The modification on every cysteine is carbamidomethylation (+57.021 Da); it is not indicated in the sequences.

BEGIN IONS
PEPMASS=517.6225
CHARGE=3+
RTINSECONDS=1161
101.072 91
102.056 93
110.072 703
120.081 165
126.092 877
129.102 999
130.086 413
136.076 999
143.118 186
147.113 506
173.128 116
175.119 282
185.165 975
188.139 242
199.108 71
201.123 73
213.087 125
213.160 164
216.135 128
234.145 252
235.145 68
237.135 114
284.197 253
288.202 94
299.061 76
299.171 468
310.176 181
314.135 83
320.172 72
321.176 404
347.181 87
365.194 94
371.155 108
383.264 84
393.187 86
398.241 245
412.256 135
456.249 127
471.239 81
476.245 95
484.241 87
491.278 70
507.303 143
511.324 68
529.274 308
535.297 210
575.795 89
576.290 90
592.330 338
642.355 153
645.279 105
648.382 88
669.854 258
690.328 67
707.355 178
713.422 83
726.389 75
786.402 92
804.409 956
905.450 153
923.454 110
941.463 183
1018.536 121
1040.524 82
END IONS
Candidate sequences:
1) [Acetyl]-VLKQVHPDTGISSK	0.70
2) VLK[Acetyl]QVHPDTGISSK	0.25
Peak annotations for the leading candidate:
Q immonium	101.072
H immonium	110.072
y1-H2O	129.102
y1-NH3	130.086
y1	147.113
y2-H2O	216.135
y2	234.145
internal PDT	314.135
y3	321.176
internal QVH	365.194
internal PDTG	371.155
b3	383.264
y9 2+	471.239
internal PDTGI	484.241
y5	491.278
b4	511.324
y11-H2O 2+	575.795
y11-NH3 2+	576.290
y6	592.330
y7-NH3	690.328
y7	707.355
y8-H2O	786.402
y8	804.409
y9-H2O	923.454
y9	941.463
y10	1040.524

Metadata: Material from Homo sapiens was analysed. Experimental condition: material: peripheral blood mononuclear cells; treatment: inflammatory stimulation plus dexamethasone; extract: nuclear proteins; method: Q Exactive LC-MS/MS. Digest: trypsin. Fragmentation used: HCD.